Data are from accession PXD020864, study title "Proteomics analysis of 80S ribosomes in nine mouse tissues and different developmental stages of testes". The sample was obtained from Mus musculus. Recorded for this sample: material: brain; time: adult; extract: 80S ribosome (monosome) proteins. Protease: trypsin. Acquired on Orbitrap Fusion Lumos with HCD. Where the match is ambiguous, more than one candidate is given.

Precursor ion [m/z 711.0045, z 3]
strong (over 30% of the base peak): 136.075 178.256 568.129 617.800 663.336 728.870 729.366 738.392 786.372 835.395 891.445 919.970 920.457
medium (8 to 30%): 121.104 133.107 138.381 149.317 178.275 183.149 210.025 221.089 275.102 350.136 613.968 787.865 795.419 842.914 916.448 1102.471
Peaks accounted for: y16^2+ at 891.445; y14^2+ at 786.372; imm. Y at 136.075; y13^2+ isotope at 729.366; y7 at 738.392; y12^2+ at 663.336; y13^2+ at 728.870; y17^2+ at 919.970; b2-H2O at 275.102; y8 at 795.419; y15^2+ at 842.914; b3 at 350.136
Sequence: (ac)-SYGPLDMYRNPGPSGPQPR
Match probability: 0.90
Formula: C93H139N27O29S; Theoretical neutral mass: 2129.9953 Da; Error: -1.7 ppm; Backbone bonds with an ion: 8 of 18; Source protein: Syntaxin-12 (Stx12, Q9ER00); Residues: 2-20; Taxon: Mus musculus; Measured neutral mass: 2129.992 Da